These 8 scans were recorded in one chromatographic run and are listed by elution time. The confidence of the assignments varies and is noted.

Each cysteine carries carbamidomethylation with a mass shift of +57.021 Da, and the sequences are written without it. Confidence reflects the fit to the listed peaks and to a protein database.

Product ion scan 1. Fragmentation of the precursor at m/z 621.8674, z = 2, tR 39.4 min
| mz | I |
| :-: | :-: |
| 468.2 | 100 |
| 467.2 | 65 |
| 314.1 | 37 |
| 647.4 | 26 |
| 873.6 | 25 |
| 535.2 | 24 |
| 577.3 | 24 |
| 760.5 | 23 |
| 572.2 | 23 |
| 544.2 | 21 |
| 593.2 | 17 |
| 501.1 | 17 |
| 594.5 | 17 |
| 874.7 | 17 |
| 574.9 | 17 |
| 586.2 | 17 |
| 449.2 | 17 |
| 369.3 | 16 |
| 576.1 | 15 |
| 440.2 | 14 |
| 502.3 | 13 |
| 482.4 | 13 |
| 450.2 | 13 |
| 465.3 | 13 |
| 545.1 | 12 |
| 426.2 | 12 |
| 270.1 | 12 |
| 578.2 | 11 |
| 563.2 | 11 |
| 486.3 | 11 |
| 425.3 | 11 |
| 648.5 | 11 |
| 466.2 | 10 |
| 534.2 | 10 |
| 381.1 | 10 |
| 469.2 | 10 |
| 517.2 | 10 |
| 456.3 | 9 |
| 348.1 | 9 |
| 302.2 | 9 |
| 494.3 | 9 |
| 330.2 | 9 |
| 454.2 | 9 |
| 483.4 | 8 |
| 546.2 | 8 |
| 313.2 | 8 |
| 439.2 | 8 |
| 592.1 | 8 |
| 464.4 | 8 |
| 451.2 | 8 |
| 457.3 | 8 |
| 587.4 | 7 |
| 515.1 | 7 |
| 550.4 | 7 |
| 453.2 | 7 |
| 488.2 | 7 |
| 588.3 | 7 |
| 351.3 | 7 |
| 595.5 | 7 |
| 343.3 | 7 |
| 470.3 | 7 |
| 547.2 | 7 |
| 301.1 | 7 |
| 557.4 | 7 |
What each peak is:
449.2  y4
550.4  y5
647.4  y6
760.5  y7
873.6  y8
270.1  b3
369.3  b4
482.4  b5
595.5  b6
351.3  b4-H2O
464.4  b5-H2O
648.5  y6 isotope
874.7  y8 isotope
Top candidate: TPAVILPTSTNK at M+1
Match confidence: strong
Monoisotopic mass: 1240.7027 Da
Bond coverage: 6 of 11
Stretches of unproven order: T1-A3, S9-K12

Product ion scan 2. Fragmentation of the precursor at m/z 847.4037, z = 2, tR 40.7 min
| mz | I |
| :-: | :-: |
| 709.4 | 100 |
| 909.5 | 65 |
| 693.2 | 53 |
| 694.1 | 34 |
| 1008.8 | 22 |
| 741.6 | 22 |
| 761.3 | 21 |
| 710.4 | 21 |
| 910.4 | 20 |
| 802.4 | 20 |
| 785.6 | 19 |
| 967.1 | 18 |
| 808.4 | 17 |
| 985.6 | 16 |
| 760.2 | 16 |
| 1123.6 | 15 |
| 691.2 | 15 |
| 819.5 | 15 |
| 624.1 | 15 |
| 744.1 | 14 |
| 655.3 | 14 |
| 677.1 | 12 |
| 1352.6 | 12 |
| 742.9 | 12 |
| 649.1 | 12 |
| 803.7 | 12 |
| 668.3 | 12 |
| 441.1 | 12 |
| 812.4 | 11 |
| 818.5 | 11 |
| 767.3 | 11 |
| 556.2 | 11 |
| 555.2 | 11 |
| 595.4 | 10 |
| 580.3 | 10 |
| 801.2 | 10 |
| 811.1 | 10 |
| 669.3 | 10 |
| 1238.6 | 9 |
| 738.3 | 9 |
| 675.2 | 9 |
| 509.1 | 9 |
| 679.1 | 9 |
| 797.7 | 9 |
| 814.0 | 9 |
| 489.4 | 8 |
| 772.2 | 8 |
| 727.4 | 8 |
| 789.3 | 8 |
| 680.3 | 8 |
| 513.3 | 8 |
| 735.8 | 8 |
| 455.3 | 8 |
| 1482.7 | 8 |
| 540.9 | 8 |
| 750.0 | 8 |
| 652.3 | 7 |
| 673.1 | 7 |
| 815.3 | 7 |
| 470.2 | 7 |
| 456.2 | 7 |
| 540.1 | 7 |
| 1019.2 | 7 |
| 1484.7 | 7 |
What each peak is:
489.4  y4
652.3  y5
709.4  y6
808.4  y7
909.5  y8
455.3  y8++
1123.6  y10
1238.6  y11
1352.6  y12
677.1  y12++
741.6  y13++
985.6  b9
668.3  b6-H2O
710.4  y6 isotope
910.4  y8 isotope
Top candidate: VLENN(+0.98)DVTVGYDAQR
Match confidence: strong
Could also be: VLEN(+0.98)NDVTVGYDAQR, very weak
The site of the modification is ambiguous.
Monoisotopic mass: 1692.7955 Da
Precursor error: -1.6 ppm
Bond coverage: 9 of 14
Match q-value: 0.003
Stretches of unproven order: V1-L2, D6-V7, D12-R15

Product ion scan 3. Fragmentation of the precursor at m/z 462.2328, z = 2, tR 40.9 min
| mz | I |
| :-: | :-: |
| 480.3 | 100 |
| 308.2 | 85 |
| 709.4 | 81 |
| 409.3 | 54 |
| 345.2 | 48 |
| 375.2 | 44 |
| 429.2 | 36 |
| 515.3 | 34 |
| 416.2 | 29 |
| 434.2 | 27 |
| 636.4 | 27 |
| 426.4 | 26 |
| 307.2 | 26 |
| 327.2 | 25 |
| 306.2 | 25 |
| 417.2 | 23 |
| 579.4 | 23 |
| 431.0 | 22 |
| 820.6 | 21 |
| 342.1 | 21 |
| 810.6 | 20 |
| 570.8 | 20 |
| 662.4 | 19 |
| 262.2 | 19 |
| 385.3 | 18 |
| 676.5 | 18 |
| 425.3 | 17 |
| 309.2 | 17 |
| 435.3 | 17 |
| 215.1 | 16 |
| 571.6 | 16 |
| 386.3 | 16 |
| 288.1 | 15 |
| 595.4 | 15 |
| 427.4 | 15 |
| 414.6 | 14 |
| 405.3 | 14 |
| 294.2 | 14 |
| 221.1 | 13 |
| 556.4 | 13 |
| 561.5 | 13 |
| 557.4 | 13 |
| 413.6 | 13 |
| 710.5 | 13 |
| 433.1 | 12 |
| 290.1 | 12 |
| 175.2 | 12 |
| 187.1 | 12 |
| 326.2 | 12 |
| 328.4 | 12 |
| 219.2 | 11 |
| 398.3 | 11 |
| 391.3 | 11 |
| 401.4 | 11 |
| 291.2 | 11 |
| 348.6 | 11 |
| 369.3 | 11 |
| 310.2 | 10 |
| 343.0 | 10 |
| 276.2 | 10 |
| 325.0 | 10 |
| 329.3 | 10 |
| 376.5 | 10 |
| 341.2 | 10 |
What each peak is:
175.2  y1
262.2  y2
409.3  y3
480.3  y4
579.4  y5
636.4  y6
369.3  y7++
187.1  b2
288.1  b3
345.2  b4
515.3  b6
662.4  b7
391.3  y3-H2O
327.2  b4-H2O
Top candidate: (+27.99)-SATGVAFSR
Match confidence: moderate
Could also be: S(+27.99)ATGVAFSR, very weak
The site of the modification is ambiguous.
Source protein: pyruvate, phosphate dikinase (TCDM_00696, V5BBD4)

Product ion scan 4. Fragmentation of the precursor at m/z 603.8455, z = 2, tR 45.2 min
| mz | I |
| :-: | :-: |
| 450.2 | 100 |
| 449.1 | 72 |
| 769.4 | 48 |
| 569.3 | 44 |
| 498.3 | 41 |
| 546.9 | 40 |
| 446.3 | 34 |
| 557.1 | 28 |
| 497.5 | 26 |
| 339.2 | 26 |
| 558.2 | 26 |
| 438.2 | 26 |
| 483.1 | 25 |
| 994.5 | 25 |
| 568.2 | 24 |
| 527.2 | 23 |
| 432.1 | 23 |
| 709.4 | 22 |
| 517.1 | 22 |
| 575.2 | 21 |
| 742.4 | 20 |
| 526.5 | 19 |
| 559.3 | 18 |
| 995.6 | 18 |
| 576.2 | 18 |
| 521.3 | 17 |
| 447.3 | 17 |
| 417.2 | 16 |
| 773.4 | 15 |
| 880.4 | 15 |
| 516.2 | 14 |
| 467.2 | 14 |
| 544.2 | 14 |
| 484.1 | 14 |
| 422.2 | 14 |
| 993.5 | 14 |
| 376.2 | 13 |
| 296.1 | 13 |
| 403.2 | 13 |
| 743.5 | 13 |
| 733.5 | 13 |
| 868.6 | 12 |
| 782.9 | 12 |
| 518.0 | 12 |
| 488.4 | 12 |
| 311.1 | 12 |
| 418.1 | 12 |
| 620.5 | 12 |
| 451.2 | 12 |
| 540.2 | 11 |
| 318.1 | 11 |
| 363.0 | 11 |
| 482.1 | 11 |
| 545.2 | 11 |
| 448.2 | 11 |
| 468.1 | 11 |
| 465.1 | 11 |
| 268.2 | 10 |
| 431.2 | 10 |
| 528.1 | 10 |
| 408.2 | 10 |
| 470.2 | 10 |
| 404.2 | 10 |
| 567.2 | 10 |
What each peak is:
498.3  y4
569.3  y5
769.4  y7
868.6  y8
268.2  b3
339.2  b4
438.2  b5
709.4  b8
521.3  b6-H2O
Top candidate: (+26.02)-LAGAVTVAPEPR
Match confidence: very weak

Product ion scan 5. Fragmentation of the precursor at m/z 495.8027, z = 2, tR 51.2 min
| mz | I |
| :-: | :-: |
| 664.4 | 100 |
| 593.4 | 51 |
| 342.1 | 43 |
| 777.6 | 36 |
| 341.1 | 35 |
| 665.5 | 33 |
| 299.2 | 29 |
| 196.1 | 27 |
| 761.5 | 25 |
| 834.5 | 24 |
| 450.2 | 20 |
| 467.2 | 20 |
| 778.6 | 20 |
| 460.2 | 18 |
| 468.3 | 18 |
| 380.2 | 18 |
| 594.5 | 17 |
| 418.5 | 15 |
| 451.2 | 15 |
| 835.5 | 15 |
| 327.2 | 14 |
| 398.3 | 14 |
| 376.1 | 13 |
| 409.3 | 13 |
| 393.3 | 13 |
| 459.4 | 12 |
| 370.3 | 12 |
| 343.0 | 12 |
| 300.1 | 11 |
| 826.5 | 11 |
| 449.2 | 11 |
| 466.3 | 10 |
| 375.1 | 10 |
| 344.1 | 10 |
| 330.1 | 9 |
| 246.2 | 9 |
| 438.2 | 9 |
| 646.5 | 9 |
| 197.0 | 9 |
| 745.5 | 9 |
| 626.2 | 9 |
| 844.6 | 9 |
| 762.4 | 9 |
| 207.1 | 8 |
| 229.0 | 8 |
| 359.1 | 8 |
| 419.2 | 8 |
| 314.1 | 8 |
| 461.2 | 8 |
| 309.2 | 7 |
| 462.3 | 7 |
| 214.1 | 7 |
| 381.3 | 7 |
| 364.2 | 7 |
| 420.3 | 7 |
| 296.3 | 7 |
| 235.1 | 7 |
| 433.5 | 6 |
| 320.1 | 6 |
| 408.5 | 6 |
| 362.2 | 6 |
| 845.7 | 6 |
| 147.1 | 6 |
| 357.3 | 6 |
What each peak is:
147.1  y1
246.2  y2
393.3  y3
593.4  y5
664.4  y6
777.6  y7
834.5  y8
214.1  b2
327.2  b3
398.3  b4
745.5  b7
844.6  b8
196.1  b2-H2O
309.2  b3-H2O
380.2  b4-H2O
826.5  b8-H2O
299.2  a3
370.3  a4
594.5  y5 isotope
665.5  y6 isotope
778.6  y7 isotope
835.5  y8 isotope
845.7  b8 isotope
Top candidate: (+27.99)-KGLAISFVK
Match confidence: strong
Monoisotopic mass: 989.5910 Da
Precursor error: -0.1 ppm
Bond coverage: 7 of 8
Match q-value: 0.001
Source protein: Probable eukaryotic initiation factor 4A (TCDM_08391, V5ASE8)
Stretches of unproven order: I5-S6

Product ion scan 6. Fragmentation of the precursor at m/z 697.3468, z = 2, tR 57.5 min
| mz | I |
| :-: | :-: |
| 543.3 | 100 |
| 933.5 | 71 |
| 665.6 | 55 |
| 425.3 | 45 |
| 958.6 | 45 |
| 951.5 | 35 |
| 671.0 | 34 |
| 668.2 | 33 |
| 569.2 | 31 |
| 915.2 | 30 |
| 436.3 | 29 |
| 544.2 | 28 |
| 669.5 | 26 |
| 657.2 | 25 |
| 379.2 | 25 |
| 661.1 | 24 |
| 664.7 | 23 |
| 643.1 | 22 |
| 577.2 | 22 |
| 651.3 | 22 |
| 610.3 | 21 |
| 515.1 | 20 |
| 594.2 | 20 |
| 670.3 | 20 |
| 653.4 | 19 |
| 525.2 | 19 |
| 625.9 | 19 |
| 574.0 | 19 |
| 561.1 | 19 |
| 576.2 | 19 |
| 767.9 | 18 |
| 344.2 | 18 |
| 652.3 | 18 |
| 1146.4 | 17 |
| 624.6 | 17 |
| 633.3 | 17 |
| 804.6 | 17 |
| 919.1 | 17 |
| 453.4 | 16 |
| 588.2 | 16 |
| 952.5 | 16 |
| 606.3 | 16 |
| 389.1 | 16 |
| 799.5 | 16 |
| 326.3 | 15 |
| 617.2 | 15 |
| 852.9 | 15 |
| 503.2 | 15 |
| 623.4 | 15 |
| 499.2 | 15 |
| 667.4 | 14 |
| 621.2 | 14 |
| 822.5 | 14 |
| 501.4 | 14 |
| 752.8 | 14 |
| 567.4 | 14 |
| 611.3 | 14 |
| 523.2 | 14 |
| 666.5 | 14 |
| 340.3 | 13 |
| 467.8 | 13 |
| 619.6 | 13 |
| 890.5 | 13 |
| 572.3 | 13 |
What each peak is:
379.2  y3
436.3  y4
606.3  y6
822.5  y8
951.5  y9
344.2  b3
572.3  b5
958.6  b9
1146.4  b11
326.3  b3-H2O
425.3  b4-H2O
952.5  y9 isotope
Top candidate: (+27.99)-TLTVEDTGIGMTK
Match confidence: strong
Monoisotopic mass: 1392.6806 Da
Precursor error: -1.1 ppm
Bond coverage: 7 of 12
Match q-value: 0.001
Stretches of unproven order: T1-T3, D6-T7, G8-I9, T12-K13

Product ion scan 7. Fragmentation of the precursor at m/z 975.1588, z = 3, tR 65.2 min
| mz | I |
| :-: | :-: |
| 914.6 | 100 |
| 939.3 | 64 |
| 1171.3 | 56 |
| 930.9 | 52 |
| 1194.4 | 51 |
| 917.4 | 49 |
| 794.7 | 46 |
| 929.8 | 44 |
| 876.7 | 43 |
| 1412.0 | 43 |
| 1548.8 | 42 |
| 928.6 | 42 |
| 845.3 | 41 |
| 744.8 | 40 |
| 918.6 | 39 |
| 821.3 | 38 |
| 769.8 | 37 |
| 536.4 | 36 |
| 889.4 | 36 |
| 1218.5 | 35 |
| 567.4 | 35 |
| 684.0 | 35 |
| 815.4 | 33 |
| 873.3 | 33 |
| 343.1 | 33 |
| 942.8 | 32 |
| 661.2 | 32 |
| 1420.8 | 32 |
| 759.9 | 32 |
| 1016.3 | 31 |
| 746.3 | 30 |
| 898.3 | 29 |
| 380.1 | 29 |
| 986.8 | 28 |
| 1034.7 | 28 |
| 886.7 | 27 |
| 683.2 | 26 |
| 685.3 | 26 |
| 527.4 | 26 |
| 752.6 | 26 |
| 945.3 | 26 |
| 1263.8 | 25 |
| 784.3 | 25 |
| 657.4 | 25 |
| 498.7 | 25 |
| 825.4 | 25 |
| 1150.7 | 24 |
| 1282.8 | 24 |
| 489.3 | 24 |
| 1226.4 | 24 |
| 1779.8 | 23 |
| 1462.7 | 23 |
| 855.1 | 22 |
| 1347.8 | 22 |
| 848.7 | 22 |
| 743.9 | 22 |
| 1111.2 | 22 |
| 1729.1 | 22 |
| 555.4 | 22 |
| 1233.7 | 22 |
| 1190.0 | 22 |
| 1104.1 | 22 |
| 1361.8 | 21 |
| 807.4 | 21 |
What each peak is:
536.4  y4
489.3  y8++
1034.7  y9
1361.8  y12
1233.7  y22++
343.1  b3
945.3  b17++
1194.4  b22++
752.6  b7-NH3
821.3  b15-H2O++
Top candidate: TLQNVNVVISTYNDPVMGDVQVYPEK at M+1
Match confidence: moderate

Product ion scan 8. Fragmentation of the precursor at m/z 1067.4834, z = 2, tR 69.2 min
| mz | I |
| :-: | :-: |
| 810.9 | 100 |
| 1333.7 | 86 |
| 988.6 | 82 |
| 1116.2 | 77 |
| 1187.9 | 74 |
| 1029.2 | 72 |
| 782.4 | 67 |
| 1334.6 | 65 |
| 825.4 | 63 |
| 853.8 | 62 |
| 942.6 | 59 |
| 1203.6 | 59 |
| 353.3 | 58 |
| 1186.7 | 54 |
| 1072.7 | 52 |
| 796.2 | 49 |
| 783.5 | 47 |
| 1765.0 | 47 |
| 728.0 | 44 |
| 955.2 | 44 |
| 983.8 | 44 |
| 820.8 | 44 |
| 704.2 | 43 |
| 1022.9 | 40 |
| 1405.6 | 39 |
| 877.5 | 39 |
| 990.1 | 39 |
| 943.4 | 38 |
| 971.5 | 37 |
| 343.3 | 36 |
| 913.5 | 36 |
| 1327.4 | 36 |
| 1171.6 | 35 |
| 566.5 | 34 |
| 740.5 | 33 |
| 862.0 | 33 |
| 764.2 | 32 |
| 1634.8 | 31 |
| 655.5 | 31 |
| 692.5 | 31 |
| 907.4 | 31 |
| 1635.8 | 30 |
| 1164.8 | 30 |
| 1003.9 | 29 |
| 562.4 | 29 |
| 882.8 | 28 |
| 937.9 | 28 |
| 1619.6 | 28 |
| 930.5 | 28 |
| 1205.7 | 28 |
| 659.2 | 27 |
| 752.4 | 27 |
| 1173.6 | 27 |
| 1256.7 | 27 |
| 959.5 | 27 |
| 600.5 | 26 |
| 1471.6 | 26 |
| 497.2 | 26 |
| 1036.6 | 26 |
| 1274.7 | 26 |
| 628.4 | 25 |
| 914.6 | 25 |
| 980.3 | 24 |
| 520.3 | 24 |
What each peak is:
562.4  y6
1072.7  y10
1186.7  y11
1333.7  y12
1634.8  y15
882.8  y16++
353.3  b4-H2O
930.5  b9-H2O
1173.6  b11-H2O
1334.6  y12 isotope
1635.8  y15 isotope
Top candidate: TIGVEDDAFNT(+27.99)FFSETGAGK
Match confidence: very weak

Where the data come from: Species sampled: Trypanosoma cruzi Dm28c. Affinity-purified proteins were run into 4–12% NuPAGE gel, silver-stained, excised and digested in-gel with trypsin; peptides were analysed by nano LC-MS/MS on C18 with an Orbitrap (data-dependent CID). Sample details: strain: Dm28c; treatment: pull-down bait TceIF4AIII. Digestion of the proteins employed trypsin. Instrument | LTQ Orbitrap XL ETD. The fragment scans are low resolution (about ±0.5 m/z).